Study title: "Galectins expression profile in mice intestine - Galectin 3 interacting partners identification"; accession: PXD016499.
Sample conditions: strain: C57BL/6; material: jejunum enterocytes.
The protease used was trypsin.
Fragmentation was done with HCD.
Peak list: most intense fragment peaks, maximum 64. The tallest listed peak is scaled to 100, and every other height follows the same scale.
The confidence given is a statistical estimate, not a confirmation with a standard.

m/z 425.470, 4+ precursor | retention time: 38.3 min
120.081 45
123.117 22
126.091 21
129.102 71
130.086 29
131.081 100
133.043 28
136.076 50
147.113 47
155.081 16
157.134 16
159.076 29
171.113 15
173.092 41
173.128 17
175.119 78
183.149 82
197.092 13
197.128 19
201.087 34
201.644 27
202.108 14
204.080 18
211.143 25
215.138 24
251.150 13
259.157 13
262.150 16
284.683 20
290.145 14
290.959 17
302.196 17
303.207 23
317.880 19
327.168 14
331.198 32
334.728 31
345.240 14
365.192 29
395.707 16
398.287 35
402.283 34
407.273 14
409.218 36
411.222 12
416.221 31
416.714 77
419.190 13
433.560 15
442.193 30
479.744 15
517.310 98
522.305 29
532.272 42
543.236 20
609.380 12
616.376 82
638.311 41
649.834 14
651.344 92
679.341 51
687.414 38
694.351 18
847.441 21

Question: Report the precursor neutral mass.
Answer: Evaluating 4 × (m/z − 1.00728) gives 1697.851 Da.

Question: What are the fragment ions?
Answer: 131.081 is a2 | 517.310 is y4 | 616.376 is y5 | 175.119 is y1 | 687.414 is y6 | 402.283 is y3 | 159.076 is b2 | 133.043 is Imm-C(cam) | 201.644 is y3²⁺ | 847.441 is y7 | 479.744 is y8-NH3²⁺ | 433.560 is y11³⁺ | 649.834 is y11²⁺ | 259.157 is y4²⁺

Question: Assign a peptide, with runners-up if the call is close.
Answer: {"SALEHSVQC[+57.0215]AVDVKR": 0.99}

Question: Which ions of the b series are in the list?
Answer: b2.

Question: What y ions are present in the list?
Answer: y1, y3, y4, y5, y6, y7 and y11.

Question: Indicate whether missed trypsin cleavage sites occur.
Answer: Yes: after K14 (1 in all).